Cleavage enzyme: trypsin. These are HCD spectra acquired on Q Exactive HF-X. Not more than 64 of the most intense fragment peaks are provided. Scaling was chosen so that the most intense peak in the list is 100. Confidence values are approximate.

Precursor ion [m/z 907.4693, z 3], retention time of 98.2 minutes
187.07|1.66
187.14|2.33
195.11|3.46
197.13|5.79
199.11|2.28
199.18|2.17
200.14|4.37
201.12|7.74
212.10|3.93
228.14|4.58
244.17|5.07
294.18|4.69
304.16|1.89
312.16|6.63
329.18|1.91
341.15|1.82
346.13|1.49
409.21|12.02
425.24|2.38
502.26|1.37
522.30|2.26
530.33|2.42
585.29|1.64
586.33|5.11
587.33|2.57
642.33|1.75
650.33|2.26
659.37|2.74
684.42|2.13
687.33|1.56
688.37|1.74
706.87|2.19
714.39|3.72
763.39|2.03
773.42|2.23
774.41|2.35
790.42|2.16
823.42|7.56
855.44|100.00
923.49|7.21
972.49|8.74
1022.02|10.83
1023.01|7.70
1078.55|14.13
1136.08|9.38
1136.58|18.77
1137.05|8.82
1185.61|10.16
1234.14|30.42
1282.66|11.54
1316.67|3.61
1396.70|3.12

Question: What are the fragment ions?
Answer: 294.18 (internal-VPP), 304.16 (y2), 312.16 (internal-PVD), 409.21 (internal-PPVD), 425.24 (internal-PVDI), 522.30 (internal-PPVDI), 530.33 (y4), 659.37 (y5), 855.44 (y21^3+), 923.49 (y7), 972.49 (y15^2+), 1022.02 (y16^2+), 1023.01 (b18-NH3^2+), 1078.55 (y17^2+), 1136.08 (y18^2+), 1136.58 (y18^2+ M+1), 1185.61 (y19^2+), 1234.14 (y20^2+), 1282.66 (y21^2+), 1396.70 (y11)

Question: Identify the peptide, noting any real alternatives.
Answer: GVPPVDIVFERDMLTQTYELIER
Conf.: very high